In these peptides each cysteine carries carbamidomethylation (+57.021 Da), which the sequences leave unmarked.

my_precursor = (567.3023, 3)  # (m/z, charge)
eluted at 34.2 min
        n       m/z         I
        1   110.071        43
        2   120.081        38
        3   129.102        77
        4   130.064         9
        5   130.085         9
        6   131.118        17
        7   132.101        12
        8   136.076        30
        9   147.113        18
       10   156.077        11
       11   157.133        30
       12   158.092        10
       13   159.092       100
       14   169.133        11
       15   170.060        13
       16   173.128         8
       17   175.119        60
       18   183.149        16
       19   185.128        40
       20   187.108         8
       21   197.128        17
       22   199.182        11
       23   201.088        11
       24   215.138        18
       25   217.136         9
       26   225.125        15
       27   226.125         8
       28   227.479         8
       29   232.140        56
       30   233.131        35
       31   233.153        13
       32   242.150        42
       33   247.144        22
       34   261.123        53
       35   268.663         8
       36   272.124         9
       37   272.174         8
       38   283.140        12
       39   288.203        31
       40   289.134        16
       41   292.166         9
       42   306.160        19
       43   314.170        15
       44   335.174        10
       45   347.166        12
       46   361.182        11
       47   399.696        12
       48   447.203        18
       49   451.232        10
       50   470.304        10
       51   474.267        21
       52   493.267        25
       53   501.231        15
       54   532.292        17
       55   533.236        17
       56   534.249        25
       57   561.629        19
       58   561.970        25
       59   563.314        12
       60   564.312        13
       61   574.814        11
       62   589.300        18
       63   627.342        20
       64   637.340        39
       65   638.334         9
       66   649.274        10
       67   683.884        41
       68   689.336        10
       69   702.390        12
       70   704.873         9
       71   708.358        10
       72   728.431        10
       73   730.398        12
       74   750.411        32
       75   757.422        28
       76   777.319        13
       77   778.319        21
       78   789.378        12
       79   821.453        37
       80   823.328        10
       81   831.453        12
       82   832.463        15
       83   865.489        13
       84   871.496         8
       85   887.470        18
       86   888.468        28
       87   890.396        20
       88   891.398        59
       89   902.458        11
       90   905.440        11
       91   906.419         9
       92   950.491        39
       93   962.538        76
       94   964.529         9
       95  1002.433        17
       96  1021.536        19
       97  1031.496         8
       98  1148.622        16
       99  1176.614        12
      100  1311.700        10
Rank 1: KYPYWPHRPIETL
Match confidence: near certain, 99%
PTMs: none; Monoisotopic mass: 1698.8882 Da; Error: -1.8 ppm; Explained intensity: 18%; Bond coverage: 7 of 12; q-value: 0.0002; Protein: ATP synthase peripheral stalk subunit d, mitochondrial (ATP5PD, P13620); Organism: Bos taurus; Order taken from the database: K1-Y2, P3-Y4, R8-E11
Peak assignments:
  110.071 imm. H
  132.101 y_1
  136.076 imm. Y
  159.092 imm. W
  215.138 y_2-18
  233.153 y_2
  292.166 b_2
  561.629 precursor-17^3
  574.814 y_9^2
  704.873 y_11^2
  728.431 y_6
  865.489 y_7
  962.538 y_8
  1148.622 y_9

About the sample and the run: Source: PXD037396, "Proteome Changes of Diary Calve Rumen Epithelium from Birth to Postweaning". The material is from Bos taurus. Recorded for this sample: strain: Holstein; material: rumen epithelium. For digestion, trypsin was used. Note that the data were acquired on Q Exactive HF with HCD fragmentation.